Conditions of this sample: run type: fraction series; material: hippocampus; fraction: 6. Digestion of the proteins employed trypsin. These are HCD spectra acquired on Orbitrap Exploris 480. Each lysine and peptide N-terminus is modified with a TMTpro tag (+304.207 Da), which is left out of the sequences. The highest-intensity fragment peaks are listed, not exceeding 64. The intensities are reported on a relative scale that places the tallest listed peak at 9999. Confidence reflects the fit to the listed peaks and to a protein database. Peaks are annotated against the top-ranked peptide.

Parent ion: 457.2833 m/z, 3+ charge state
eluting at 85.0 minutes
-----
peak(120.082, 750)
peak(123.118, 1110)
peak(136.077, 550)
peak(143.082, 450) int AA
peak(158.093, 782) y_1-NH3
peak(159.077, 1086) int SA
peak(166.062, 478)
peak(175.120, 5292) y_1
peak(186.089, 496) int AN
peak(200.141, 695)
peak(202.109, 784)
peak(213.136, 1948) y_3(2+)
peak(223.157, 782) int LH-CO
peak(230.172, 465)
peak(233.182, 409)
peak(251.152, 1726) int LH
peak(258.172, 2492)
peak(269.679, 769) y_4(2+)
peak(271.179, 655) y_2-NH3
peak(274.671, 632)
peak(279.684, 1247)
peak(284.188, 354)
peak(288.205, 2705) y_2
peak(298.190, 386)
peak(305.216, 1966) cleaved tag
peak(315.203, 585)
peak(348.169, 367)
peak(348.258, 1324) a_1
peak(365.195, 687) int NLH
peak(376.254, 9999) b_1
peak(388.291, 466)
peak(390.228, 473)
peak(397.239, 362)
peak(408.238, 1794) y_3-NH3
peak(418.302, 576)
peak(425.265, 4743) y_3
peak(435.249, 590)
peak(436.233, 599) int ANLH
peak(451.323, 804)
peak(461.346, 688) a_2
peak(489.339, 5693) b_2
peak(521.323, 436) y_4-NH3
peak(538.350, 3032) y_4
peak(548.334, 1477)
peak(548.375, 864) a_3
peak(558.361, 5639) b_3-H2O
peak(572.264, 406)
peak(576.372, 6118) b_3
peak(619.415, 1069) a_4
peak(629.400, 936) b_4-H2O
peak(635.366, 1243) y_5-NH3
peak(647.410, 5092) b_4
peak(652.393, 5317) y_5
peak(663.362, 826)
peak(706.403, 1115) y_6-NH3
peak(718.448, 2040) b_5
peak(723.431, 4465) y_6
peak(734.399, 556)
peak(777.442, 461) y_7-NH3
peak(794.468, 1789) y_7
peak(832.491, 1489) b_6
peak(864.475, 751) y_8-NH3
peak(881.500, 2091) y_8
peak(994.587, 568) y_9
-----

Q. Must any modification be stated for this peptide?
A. None to report.

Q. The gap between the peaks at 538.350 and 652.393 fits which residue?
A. The interval measures 114.043 and matches asparagine (N), residue mass 114.043.

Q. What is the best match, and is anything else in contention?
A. AISAANLHLR
Estimated probability: 99%

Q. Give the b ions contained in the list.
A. b1, b2, b3, b4, b5 and b6.